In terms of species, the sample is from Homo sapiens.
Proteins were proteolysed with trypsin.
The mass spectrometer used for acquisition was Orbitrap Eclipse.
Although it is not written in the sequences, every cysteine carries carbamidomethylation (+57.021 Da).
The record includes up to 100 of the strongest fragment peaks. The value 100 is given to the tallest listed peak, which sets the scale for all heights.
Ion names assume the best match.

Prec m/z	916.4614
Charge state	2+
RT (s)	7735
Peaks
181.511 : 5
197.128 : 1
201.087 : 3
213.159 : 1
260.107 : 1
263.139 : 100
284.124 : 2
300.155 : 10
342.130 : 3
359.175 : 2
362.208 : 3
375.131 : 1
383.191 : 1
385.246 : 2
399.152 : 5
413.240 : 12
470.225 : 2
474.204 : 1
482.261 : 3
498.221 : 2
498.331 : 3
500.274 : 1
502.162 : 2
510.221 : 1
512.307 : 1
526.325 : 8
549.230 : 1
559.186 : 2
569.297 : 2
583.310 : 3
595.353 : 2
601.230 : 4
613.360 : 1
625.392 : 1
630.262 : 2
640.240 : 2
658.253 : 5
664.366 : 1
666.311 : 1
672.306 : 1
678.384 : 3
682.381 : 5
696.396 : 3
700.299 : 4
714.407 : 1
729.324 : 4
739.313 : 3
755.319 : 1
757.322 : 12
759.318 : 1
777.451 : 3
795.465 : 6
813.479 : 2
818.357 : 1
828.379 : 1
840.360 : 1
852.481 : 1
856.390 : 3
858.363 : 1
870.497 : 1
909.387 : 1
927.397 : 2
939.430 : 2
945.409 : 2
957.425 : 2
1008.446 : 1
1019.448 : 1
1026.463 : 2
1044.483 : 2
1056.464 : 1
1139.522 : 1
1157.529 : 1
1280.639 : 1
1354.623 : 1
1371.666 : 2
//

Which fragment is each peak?
263.14 y2
362.21 y3
1019.45 y9
201.09 b2
300.16 b3
413.24 b4
526.33 b5
613.36 b6
714.41 b7
813.48 b8
870.50 b9
1371.67 b13
595.35 b6-H2O
696.40 b7-H2O
795.47 b8-H2O
852.48 b9-H2O
385.25 a4
498.33 a5
197.13 internal VP
213.16 internal VL
260.11 internal CV
284.12 internal GPE
342.13 internal PED
359.18 internal CVV
383.19 internal VGPE
399.15 internal GPED
474.20 internal DCVV
502.16 internal PEDC
601.23 internal PEDCV
700.30 internal PEDCVV

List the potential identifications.
AEVLISTVGPEDCVVPF, confident

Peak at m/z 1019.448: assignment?
Ion y9 is the peak at m/z 1019.448: the last 9 residues (GPEDCVVPF), charge 1+.

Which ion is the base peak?
m/z: 263.139 | Ion: y2 | Description: the last 2 residues (PF), charge 1+

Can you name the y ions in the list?
y2, y3 and y9.

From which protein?
Methionine--tRNA ligase, cytoplasmic (MARS1, P56192), residues 26 to 42.